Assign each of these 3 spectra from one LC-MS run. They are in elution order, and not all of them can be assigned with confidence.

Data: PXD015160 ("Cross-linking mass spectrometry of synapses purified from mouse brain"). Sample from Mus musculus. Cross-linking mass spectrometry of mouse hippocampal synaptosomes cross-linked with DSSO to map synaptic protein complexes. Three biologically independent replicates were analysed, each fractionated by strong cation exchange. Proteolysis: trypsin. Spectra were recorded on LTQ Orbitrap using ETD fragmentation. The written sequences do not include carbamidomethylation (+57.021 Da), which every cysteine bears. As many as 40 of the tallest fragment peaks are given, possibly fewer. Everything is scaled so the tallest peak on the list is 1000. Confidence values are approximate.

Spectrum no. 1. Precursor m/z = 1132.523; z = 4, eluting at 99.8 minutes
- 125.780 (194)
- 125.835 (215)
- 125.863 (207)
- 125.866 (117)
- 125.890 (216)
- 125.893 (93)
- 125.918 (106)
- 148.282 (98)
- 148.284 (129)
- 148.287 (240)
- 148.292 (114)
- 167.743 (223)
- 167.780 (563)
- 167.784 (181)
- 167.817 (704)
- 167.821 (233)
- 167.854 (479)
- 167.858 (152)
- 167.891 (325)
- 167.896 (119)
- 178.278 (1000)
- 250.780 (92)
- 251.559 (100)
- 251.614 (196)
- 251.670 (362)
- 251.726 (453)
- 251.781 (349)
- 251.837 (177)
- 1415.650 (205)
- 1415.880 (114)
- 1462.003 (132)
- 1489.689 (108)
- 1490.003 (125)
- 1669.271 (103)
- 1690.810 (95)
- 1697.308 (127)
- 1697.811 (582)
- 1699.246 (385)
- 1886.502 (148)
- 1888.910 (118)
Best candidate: none found

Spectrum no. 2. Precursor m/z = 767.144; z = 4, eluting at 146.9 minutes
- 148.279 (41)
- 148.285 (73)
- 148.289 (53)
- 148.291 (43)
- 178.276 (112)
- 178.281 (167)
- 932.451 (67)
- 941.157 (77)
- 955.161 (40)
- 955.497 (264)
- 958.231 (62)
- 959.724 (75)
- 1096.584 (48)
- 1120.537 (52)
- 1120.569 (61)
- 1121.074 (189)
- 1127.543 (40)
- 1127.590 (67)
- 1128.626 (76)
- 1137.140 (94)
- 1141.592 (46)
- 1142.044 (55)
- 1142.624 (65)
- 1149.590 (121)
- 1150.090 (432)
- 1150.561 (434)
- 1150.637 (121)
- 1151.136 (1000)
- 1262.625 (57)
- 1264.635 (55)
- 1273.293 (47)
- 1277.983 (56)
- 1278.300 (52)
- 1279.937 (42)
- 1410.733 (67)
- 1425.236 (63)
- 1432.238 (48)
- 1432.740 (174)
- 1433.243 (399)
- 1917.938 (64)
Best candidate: unknown

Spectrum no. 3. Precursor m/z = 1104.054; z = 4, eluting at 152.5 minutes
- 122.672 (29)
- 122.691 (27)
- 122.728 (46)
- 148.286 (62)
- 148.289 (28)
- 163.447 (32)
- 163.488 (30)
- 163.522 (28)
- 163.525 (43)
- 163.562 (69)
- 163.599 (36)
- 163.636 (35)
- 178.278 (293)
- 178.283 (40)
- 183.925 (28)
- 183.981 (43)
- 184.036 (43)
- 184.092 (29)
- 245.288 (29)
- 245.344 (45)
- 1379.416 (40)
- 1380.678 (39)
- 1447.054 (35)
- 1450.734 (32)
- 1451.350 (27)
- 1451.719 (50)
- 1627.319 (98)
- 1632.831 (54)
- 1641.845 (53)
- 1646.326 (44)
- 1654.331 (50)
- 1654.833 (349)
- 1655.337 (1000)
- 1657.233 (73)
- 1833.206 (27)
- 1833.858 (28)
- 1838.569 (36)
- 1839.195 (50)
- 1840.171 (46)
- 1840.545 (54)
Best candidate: no reliable match